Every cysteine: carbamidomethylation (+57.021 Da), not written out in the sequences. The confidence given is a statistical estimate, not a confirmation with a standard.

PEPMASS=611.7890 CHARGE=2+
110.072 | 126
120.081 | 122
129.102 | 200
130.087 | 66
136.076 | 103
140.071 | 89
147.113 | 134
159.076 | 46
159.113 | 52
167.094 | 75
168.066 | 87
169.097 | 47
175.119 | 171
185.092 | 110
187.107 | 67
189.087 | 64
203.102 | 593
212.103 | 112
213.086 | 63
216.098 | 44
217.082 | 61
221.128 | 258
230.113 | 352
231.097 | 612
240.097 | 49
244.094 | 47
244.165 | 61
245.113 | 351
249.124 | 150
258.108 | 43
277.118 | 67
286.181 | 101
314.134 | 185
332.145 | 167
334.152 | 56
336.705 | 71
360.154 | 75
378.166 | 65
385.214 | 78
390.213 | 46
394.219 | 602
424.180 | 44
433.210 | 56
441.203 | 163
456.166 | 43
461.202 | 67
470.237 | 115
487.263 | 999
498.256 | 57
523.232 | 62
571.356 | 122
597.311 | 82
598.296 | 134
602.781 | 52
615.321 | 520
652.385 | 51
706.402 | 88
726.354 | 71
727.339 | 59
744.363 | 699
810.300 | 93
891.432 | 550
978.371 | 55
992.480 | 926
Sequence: TETFEQPSQR
Estimated confidence: 0.99
Elemental formula: C51H79N15O20
Calculated mass: 1221.5626 Da
Mass error: +0.7 ppm
Bond coverage: 7 of 9
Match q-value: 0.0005
Peptide ends: one end was not made by the enzyme
Assigned peaks: y1 (175.119); y3 (390.213); y4 (487.263); y5 (615.321); y6 (744.363); y7 (891.432); y8 (992.480); b2 (231.097); b3 (332.145); y4-17 (470.237); y5-18 (597.311); y5-17 (598.296); y6-18 (726.354); y6-17 (727.339); b2-18 (213.086); b3-18 (314.134); b4-18 (461.202); a2 (203.102); parent-18(2+) (602.781); PS internal (185.092); SQ internal (216.098); TF-28 internal (221.128); EQ-28 internal (230.113); EQ-18 internal (240.097); TF internal (249.124); EQ internal (258.108); FE internal (277.118); ETF-18 internal (360.154); ETF internal (378.166); immonium F (120.081)

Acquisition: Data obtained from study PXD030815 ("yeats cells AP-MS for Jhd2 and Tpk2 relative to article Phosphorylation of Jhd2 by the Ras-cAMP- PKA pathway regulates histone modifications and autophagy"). The biological source of the sample is Saccharomyces cerevisiae. Recorded for this sample: material: affinity-purified protein complexes from cell lysate; medium: YPD rich medium; time: grown to OD600 1.0; extract: anti-FLAG or IgG bead affinity purification, on-bead trypsin digest. Protein cleavage by trypsin. How were the spectra acquired? On Q Exactive HF, using HCD.